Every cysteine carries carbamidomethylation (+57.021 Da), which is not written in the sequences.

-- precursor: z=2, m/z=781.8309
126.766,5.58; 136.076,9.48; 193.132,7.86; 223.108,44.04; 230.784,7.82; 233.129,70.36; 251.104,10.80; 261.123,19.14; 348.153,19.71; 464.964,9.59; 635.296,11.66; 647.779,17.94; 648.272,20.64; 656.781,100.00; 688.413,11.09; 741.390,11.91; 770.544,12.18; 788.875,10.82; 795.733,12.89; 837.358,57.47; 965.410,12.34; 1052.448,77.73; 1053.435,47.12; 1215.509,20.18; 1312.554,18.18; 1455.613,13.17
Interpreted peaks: 136.08 [immonium Y], 223.11 [a2+], 233.13 [YP-CO internal], 251.10 [b2+], 261.12 [YP internal], 348.15 [b3+], 635.30 [y5+], 647.78 [y11-H2O++], 648.27 [y11-NH3++], 656.78 [y11++], 837.36 [y7+], 965.41 [y8+], 1052.45 [y9+], 1215.51 [y10+], 1312.55 [y11+]
Leading candidate: SYPYSQSDQSMNR, 0.99
Modified residues: none; Formula: C64H95N19O25S; Calculated mass: 1561.6467 Da; Species: Homo sapiens

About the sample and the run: The sample material stems from Homo sapiens. Fragmentation used: HCD.